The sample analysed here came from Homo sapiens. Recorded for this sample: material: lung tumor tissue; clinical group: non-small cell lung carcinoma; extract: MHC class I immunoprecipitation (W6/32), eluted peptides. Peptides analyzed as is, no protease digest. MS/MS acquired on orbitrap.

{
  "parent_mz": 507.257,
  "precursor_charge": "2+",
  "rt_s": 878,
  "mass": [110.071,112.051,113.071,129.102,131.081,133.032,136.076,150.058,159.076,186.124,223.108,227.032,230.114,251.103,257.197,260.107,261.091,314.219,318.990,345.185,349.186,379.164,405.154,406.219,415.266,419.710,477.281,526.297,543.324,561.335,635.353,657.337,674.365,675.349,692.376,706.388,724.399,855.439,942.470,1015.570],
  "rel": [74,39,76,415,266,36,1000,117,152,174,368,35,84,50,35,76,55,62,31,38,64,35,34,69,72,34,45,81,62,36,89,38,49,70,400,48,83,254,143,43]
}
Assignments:
150.058  y1+ +M
692.376  y6+
855.439  y7+ +Y
942.470  y8+ +S
159.076  b2+ +AS
379.164  b4+ +YG
635.353  b6+ +KK
260.107  y2-H2O+
261.091  y2-NH3+
674.365  y6-H2O+
675.349  y6-NH3+
419.710  y7-NH3++
131.081  a2+
186.124  int(GK)
223.108  int(SY-CO)
230.114  int(TQ)
251.103  int(SY)
257.197  int(KK)
314.219  int(GKK)
349.186  int(YGK)
415.266  int(GKKT)
477.281  int(YGKK)
136.076  immonium Y
Putative peptide: ASYGKKTQM
ID confidence: firm, 99%
Mods: none
Formula: C43H72N12O14S
Share of listed intensity explained: 75%
Cleavages seen: 6 of 8
From protein: ATP-dependent RNA helicase DHX8 (DHX8, Q14562)
Residues: 548-556
Protein's organism: Homo sapiens